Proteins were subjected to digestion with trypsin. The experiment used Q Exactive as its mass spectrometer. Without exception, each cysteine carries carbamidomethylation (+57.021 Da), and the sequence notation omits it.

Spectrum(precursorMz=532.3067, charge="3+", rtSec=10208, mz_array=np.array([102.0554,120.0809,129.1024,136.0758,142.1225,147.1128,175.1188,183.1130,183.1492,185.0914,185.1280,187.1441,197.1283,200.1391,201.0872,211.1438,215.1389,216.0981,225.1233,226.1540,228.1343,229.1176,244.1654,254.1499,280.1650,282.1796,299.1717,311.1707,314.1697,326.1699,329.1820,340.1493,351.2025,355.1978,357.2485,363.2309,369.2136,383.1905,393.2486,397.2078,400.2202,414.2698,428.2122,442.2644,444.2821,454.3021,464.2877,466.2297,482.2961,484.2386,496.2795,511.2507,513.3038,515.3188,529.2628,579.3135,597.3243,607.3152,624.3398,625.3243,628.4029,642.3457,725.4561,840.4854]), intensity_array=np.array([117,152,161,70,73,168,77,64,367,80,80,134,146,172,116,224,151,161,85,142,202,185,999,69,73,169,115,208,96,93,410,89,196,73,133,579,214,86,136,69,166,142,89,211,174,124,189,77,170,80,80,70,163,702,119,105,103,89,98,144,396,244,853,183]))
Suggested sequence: LTNLAEIDPLASLPK
Probability: 0.99
Other possibilities: n/a
Molecular formula: C72H123N17O23; Calculated mass: 1593.8978 Da; Mass error: +0.3 ppm; Share of listed intensity explained: 81%; Cleavages seen: 13 of 14; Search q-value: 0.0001; Measured neutral mass: 1593.898 Da
Ions assigned:
  102.0554 immonium E
  129.1024 y1-H2O
  147.1128 y1
  183.1492 internal PL-CO
  185.1280 internal LA
  187.1441 a2
  197.1283 b2-H2O
  200.1391 internal NL-CO
  201.0872 internal AE
  211.1438 internal PL
  215.1389 b2
  216.0981 internal TN
  226.1540 y2-H2O
  228.1343 internal NL
  229.1176 internal ID
  244.1654 y2
  282.1796 internal PLA
  299.1717 internal NLA
  311.1707 b3-H2O
  314.1697 internal LAE
  326.1699 internal IDP
  329.1820 b3
  357.2485 y3
  363.2309 y7 2+
  369.2136 internal PLAS
  397.2078 internal DPLA
  400.2202 internal TNLA
  414.2698 a4
  428.2122 internal NLAE
  442.2644 b4
  444.2821 y4
  482.2961 internal PLASL
  496.2795 b5-NH3
  513.3038 b5
  515.3188 y5
  624.3398 b6-H2O
  625.3243 b6-NH3
  628.4029 y6
  642.3457 b6
  725.4561 y7
  840.4854 y8